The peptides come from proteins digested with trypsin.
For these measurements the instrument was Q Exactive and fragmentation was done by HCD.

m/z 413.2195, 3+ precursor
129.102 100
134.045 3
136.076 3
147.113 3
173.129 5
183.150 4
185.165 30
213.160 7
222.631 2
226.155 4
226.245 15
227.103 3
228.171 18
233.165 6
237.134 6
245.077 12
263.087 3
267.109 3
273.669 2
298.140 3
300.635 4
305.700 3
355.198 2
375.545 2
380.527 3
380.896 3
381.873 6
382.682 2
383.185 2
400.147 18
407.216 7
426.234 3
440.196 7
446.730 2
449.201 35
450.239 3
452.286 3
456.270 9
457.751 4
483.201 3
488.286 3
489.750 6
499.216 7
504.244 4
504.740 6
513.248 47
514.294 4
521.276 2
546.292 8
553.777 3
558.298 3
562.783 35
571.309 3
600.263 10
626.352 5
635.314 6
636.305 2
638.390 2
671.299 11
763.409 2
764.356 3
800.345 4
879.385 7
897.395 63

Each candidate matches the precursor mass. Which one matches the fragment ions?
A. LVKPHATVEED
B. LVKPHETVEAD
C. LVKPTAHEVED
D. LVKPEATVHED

Option D.

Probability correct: 99%
Interpreted peaks:
- 134.05: y1
- 263.09: y2
- 400.15: y3
- 499.22: y4
- 600.26: y5
- 300.64: y5^2
- 671.30: y6
- 800.35: y7
- 897.40: y8
- 449.20: y8^2
- 513.25: y9^2
- 562.78: y10^2
- 213.16: b2
- 638.39: b6
- 488.29: b9^2
- 245.08: y2-H2O
- 879.39: y8-H2O
- 440.20: y8-H2O^2
- 504.24: y9-H2O^2
- 504.74: y9-NH3^2
- 553.78: y10-H2O^2
- 185.17: a2
- 407.22: prec-H2O^3
- 226.16: internal KP
- 227.10: internal PE
- 228.17: internal VK
- 237.13: internal VH
- 267.11: internal HE
- 298.14: internal PEA
- 355.20: internal KPE
- 426.23: internal KPEA
- 635.31: internal PEATVH